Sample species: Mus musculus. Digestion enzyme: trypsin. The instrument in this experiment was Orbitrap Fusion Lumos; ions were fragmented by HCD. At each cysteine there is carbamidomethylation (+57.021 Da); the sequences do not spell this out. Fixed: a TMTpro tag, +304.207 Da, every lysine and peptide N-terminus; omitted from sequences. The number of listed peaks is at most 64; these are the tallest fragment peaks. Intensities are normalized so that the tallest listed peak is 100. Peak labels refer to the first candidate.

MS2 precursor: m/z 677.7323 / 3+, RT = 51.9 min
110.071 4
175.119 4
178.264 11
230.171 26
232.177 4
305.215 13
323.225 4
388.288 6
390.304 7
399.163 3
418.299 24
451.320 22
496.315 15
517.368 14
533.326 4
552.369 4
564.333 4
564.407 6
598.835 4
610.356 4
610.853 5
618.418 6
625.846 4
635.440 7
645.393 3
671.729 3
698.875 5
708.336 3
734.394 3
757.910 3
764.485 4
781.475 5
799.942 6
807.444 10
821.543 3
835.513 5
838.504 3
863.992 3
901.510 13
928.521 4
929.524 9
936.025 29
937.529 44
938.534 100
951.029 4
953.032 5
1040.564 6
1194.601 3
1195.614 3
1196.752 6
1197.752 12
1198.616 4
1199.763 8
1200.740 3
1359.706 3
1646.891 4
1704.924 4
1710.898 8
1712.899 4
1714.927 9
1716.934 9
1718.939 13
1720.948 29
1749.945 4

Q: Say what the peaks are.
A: 451.320 = y1+; 564.407 = y2+; 635.440 = y3+; 764.485 = y4+; 835.513 = y5+; 496.315 = y6++; 625.846 = y9++; 757.910 = y11++; 807.444 = y12++; 418.299 = b1+; 517.368 = b2+; 618.418 = b3+; 781.475 = b4+; 838.504 = b5+; 1040.564 = b7+; 598.835 = b8++; 698.875 = b10++; 734.394 = b11++; 390.304 = a1+; 671.729 = precursor-H2O+++; 305.215 = cleaved tag

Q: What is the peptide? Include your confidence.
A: LVTYGSDRAEALK
Confidence in the match: 0.99